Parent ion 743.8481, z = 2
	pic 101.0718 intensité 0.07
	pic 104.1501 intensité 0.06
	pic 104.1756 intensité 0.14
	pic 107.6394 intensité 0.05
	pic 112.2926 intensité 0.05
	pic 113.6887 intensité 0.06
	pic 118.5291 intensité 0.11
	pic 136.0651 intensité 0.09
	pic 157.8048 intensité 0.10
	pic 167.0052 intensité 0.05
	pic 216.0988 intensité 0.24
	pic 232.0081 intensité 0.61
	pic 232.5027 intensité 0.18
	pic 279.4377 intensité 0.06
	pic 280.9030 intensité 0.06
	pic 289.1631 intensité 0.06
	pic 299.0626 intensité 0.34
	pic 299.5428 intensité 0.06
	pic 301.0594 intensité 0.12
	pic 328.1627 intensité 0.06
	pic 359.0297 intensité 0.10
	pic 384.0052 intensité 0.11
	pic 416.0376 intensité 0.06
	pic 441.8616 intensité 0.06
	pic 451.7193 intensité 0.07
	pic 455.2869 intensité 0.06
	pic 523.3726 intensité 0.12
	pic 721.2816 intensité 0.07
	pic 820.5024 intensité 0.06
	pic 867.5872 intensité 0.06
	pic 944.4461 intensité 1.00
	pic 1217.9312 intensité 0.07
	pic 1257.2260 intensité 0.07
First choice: NTAGAQPQDDSIGGR
Confidence: 0.60
Also possible: none close
Measured neutral mass: 1485.682 Da
Interpreted peaks:
	pic 101.0718 intensité 0.07 (immonium Q)
	pic 104.1501 intensité 0.06 (none)
	pic 104.1756 intensité 0.14 (none)
	pic 107.6394 intensité 0.05 (none)
	pic 112.2926 intensité 0.05 (none)
	pic 113.6887 intensité 0.06 (none)
	pic 118.5291 intensité 0.11 (none)
	pic 136.0651 intensité 0.09 (none)
	pic 157.8048 intensité 0.10 (none)
	pic 167.0052 intensité 0.05 (none)
	pic 216.0988 intensité 0.24 (b2)
	pic 232.0081 intensité 0.61 (none)
	pic 232.5027 intensité 0.18 (none)
	pic 279.4377 intensité 0.06 (none)
	pic 280.9030 intensité 0.06 (none)
	pic 289.1631 intensité 0.06 (y3)
	pic 299.0626 intensité 0.34 (none)
	pic 299.5428 intensité 0.06 (none)
	pic 301.0594 intensité 0.12 (none)
	pic 328.1627 intensité 0.06 (int. AGAQ)
	pic 359.0297 intensité 0.10 (none)
	pic 384.0052 intensité 0.11 (none)
	pic 416.0376 intensité 0.06 (none)
	pic 441.8616 intensité 0.06 (none)
	pic 451.7193 intensité 0.07 (none)
	pic 455.2869 intensité 0.06 (none)
	pic 523.3726 intensité 0.12 (none)
	pic 721.2816 intensité 0.07 (none)
	pic 820.5024 intensité 0.06 (none)
	pic 867.5872 intensité 0.06 (none)
	pic 944.4461 intensité 1.00 (y9)
	pic 1217.9312 intensité 0.07 (none)
	pic 1257.2260 intensité 0.07 (none)

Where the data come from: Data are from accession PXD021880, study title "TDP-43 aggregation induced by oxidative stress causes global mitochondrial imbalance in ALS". The sample was sourced from Mus musculus. Proteins were subjected to digestion with trypsin. Instrument: Q Exactive HF. Fragments with a clear isotope pattern were recalculated as singly charged ions.